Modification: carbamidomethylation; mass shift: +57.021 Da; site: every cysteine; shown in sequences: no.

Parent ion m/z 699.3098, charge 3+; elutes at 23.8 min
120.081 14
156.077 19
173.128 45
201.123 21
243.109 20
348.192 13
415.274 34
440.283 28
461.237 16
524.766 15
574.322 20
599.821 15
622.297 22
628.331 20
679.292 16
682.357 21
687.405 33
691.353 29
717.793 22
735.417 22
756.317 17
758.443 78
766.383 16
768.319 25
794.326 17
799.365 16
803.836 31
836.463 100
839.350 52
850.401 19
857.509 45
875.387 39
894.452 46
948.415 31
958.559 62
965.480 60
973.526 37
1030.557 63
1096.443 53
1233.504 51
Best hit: SIFAAATGGSHGSASDYCLSH (99%)
Calculated mass: 2094.9065 Da; Backbone bonds with an ion: 12 of 20; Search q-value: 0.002; Neutral mass: 2094.908 Da; Order not fixed by the main ion series: S1-I2, G8-S10, G12-S15, Y17-L19
Ions assigned:
120.08: imm(F)
156.08: y1
173.13: a2
201.12: b2
243.11: y2
348.19: b3
679.29: y5
717.79: y14 2+
768.32: y15 2+
794.33: y6
803.84: y16 2+
839.35: y17 2+
948.42: y19 2+
1096.44: y10
1233.50: y11

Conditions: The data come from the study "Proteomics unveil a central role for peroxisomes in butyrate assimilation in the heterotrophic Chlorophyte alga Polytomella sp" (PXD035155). The analysed material came from Polytomella sp. SAG 198.80. Sample conditions: strain: SAG 198.80; material: cells; medium: HAP medium with acetate (1 gC/L); time: exponential growth phase. Cleavage enzyme: trypsin. The instrument was Q Exactive HF.